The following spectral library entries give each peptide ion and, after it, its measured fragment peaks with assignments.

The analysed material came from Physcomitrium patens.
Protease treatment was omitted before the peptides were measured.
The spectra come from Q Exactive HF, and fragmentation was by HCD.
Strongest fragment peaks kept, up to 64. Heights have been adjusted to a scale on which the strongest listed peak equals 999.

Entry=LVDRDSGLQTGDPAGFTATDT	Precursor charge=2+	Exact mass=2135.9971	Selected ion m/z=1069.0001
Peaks
178.1961 140
178.2060 141
186.0760 72
204.0865 169
205.0819 76
217.0819 100 <y2-H2O>
226.1186 155
274.1039 82 <int TGD>
292.1144 92
297.1922 69
318.1295 82 <y3-H2O>
320.1457 137
324.1191 112
325.1873 110
328.1507 72
336.1403 68 <y3>
389.1672 111 <y4-H2O>
395.1565 95
412.1829 89
438.2711 73
463.2041 235
478.1786 150
490.2146 84 <y5-H2O>
508.2243 66 <y5>
509.2348 81
511.2524 93
568.2742 95
620.2692 126
637.2935 82
648.2775 127
694.3069 81 <y7-H2O>
719.3379 228
736.3623 166
761.3480 87
802.3591 322
831.4365 117
832.4249 106
849.4468 252
856.4529 163 <b8>
859.3801 524
862.3954 74 <y9-H2O>
865.9196 69 <b17^2>
880.4058 303 <y9>
964.4708 79
984.5111 293 <b9>
1044.4611 127
1062.8424 72
1085.5593 155 <b10>
1092.5316 120
1142.5770 79 <b11>
1198.5914 70
1257.6080 999 <b12>
1277.6117 170
1287.5469 74
1316.6226 79
1317.6185 123
1326.6620 104
1334.6307 93
1424.6904 66
1425.6967 420 <b14>
1482.7184 134 <b15>
1601.7975 77 <a16>
1629.7855 225 <b16>
1730.8306 84 <b17>
Assignment confidence: probable

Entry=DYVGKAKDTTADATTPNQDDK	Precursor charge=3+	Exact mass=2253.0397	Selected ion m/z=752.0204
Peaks
168.0656 65
178.2055 55
186.0762 89
186.1236 45 <int GK>
204.0868 210
251.1028 615 <a2>
262.1400 119 <y2>
276.1081 73
279.0978 672 <b2>
358.6646 98 <y6^2>
377.1671 44 <y3>
378.1664 160 <b3>
409.1884 51 <y7^2>
455.1888 54 <int PNQD>
529.7778 54
532.0993 59
545.0950 96
561.7938 39
570.2161 59 <int PNQDD>
575.7914 43 <b11^2>
605.2785 74
619.2686 56 <y5>
624.2992 42 <b12-H2O^2>
633.3042 242 <b12^2>
646.3519 93
654.8259 40
668.8232 91 <b13^2>
699.2950 41 <y6-NH3>
702.3790 66
710.3413 99 <b14-H2O^2>
716.3216 999 <y6>
719.3452 75 <b14^2>
740.0142 170
746.0180 171 <prec-H2O^3>
746.3512 264 <prec-NH3^3>
760.8650 106 <b15-H2O^2>
769.8719 59 <b15^2>
773.4155 142
801.4465 48
817.3689 436 <y7>
846.3904 61 <y16^2>
872.4833 96
877.4402 40 <b8>
888.4415 83
918.4158 528 <y8>
929.9422 49 <y18-H2O^2>
938.9478 277 <y18^2>
959.4781 132
979.4751 58 <y19-H2O^2>
987.5096 40
988.4828 145 <y19^2>
989.4553 299 <y9>
1058.5469 71
1060.5264 71
1080.5404 60
1104.4797 358 <y10>
1143.5647 39
1150.5719 48 <b11>
1161.5735 54
1175.5159 163 <y11>
1265.6014 43 <b12>
1276.5640 40 <y12>
1336.6343 58 <b13>
1538.7341 37 <b15>
Assignment confidence: confident

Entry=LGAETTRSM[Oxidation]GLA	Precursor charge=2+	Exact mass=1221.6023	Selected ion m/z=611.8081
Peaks
129.0657 55 <int GA>
143.1178 161 <a2>
171.1128 758 <b2>
173.0918 52 <int AE-CO>
178.1973 46
197.1285 112
201.0870 162 <int AE>
203.1389 119 <y2>
239.0949 55
242.1499 400 <b3>
258.1086 128 <int GAE>
260.1605 46 <y3>
318.1483 45 <int M[Oxidation]GL>
343.1977 185 <a4>
355.0703 144
357.0677 58
371.1928 189 <b4>
454.2305 52 <b5-H2O>
468.2351 150
473.2278 100 <b9-H2O^2>
482.2325 118 <b9^2>
487.7408 68
492.7324 49
494.2277 42 <y5>
496.7456 227
501.7380 131 <b10-H2O^2>
510.7432 418 <b10^2>
517.7516 63 <y10-H2O^2>
521.2883 159
535.2834 74
544.2827 140
553.2880 999
558.2790 64 <b11-H2O^2>
567.2853 120 <b11^2>
579.8093 102 <prec-CH4SO^2>
602.8029 110 <prec-H2O^2>
634.3356 55
650.3298 149 <y6>
687.3785 77 <y7-CH4SO>
729.3900 166 <b7>
735.3823 124
751.3766 364 <y7>
763.3773 58
788.4258 206 <a8>
816.4194 81 <b8>
850.3723 137
852.4242 855 <y8>
864.4243 59
892.4202 51
899.4610 66 <b9-CH4SO>
907.3932 88
917.4682 155 <y9-CH4SO>
935.4590 44 <a9>
956.4777 47 <b10-CH4SO>
963.4563 317 <b9>
981.4662 496 <y9>
988.5052 84 <y10-CH4SO>
992.4832 87 <a10>
1002.4663 50 <b10-H2O>
1020.4775 515 <b10>
1045.5261 167 <y11-CH4SO>
1052.5034 320 <y10>
1091.5150 86 <y11-H2O>
1109.5244 694 <y11>
Assignment confidence: confident

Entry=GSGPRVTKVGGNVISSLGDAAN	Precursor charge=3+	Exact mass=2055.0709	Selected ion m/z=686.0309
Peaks
171.1127 43 <int LG>
178.1999 300
187.0714 173 <y2-NH3>
201.1236 42 <int VT>
202.1074 106
204.0981 272 <y2>
227.1027 88
244.0931 51 <int GDA>
258.1087 39 <y3-NH3>
272.1246 53
284.1862 104
286.1404 58 <int LGD>
315.1309 43 <int GDAA>
328.1617 52 <int VGGN>
355.0708 76
357.0682 64
359.0297 57
361.0276 56
373.1727 49 <int SLGD>
429.0894 107
431.0880 206
441.5916 42
460.2046 50
485.2863 57
487.6036 38
584.3298 44
591.3429 57
605.3403 151 <b13^2>
612.9069 50
618.3359 75
626.3365 41
647.8843 60
653.3704 66 <b14-NH3^2>
655.3550 67 <b7>
661.8821 260 <b14^2>
680.0295 44 <prec-H2O^3>
696.3945 52 <b15-H2O^2>
696.8920 59 <b15-H2O^2 isotope>
705.3984 138 <b15^2>
731.4074 43
731.9023 47
739.9094 225 <b16-H2O^2>
748.9144 392 <b16^2>
783.4390 52
791.4573 56
796.4491 55 <b17-H2O^2>
796.9496 62 <b17-NH3^2>
805.4561 68 <b17^2>
805.9579 98 <b17^2 isotope>
833.9658 120 <b18^2>
870.4581 57
882.5059 47
882.9744 46 <b19-NH3^2>
891.4805 999 <b19^2>
909.4874 46
912.9991 95
917.9926 50 <b20-H2O^2>
918.4935 67 <b20-NH3^2>
926.9995 317 <b20^2>
948.5189 52
953.5118 66 <b21-H2O^2>
962.5167 262 <b21^2>
1209.6689 44 <b13>
1322.7593 53 <b14>
Assignment confidence: confident

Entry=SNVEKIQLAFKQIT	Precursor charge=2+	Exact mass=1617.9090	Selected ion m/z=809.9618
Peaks
178.2001 117
202.0824 549 <b2>
214.1188 55 <int NV>
214.1551 77 <int IQ-CO>
226.1553 58
240.1346 133 <int EK-H2O>
242.1503 177 <int IQ>
258.1451 86 <int EK>
274.1224 60
276.1711 142 <int FK>
301.1513 292 <b3>
343.1982 159 <y3-H2O>
361.2089 139 <y3>
370.2455 156 <int KIQ>
402.1996 59 <a4>
404.2295 63 <int FKQ>
413.1678 71 <b4-NH3>
430.1942 243 <b4>
475.2673 65 <int AFKQ>
489.3046 228 <y4>
517.3141 101 <int FKQI>
520.2773 96
558.2896 95 <b5>
588.3519 225
629.8622 56 <b11^2>
636.3734 171 <y5>
638.3759 225
649.8961 56
653.3622 105 <b6-H2O>
671.3742 370 <b6>
679.8944 76
684.8867 473 <b12-H2O^2>
693.8923 999 <b12^2>
701.4357 156
707.4112 135 <y6>
709.4252 55 <y12^2>
727.9244 82
736.4366 285
738.8214 134
741.9252 111 <b13-NH3^2>
750.4341 582 <b13^2>
756.8314 176
799.4327 269 <b7>
800.9585 58 <prec-H2O^2>
801.4528 193 <prec-NH3^2>
820.4950 106 <y7>
829.4965 134
912.5167 296 <b8>
915.4927 63
931.5274 98 <y8-NH3>
942.5778 79
948.5524 100 <y8>
983.5530 407 <b9>
1061.6373 161 <y9>
1070.6713 77
1086.6289 60
1113.6013 84 <b10-NH3>
1130.6218 502 <b10>
1147.6484 63
1189.7321 116 <y10>
1199.7153 94
1258.7161 373 <b11>
1318.7776 122 <y11>
1386.7708 60 <b12>
Assignment confidence: confident